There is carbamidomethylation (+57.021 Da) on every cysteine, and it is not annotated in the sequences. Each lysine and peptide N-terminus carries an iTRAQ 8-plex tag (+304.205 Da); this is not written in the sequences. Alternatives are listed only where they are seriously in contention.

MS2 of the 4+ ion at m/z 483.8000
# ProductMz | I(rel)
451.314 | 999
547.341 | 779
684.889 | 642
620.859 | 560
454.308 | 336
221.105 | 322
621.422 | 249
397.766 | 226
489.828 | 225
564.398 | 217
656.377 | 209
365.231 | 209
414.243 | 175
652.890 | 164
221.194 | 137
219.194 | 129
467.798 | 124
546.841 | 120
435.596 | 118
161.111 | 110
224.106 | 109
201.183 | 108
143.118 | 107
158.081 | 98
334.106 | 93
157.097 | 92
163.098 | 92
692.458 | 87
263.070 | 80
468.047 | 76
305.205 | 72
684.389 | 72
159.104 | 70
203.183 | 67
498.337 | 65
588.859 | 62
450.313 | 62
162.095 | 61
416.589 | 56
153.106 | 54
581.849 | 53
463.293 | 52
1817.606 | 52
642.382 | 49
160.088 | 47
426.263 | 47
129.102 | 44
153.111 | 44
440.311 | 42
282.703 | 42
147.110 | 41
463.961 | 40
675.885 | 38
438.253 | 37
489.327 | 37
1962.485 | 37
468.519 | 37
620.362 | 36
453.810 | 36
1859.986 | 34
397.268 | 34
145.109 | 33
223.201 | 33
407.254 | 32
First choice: GKLADM[+15.9949]AGIK
Assignment confidence: 99%
Competing matches: none close
Formula: C64[13C]21H150N21[15N]3O23S; Monoisotopic mass: 1931.1642 Da; Cleavages seen: 8 of 9; Order not fixed by the main ion series: G1-K2
Fragment matches: 263.070 (internal-DM[+15.9949]); 282.703 (y2++); 305.205 (intact tag); 334.106 (internal-ADM[+15.9949]); 397.766 (b2++); 451.314 (y1); 454.308 (b3++); 467.798 (prec-CH4SO++++); 468.047 (prec-CH4SO++++ isotope); 489.828 (b4++); 547.341 (b5++); 564.398 (y2); 620.859 (b6++); 621.422 (y3); 656.377 (b7++); 675.885 (b8-H2O++); 684.889 (b8++); 692.458 (y4)

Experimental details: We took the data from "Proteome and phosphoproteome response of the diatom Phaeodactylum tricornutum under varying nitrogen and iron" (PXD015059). Organism of origin: Phaeodactylum tricornutum. Conditions of this sample: material: cells; fraction: fraction 4. Measured on LTQ Orbitrap Velos.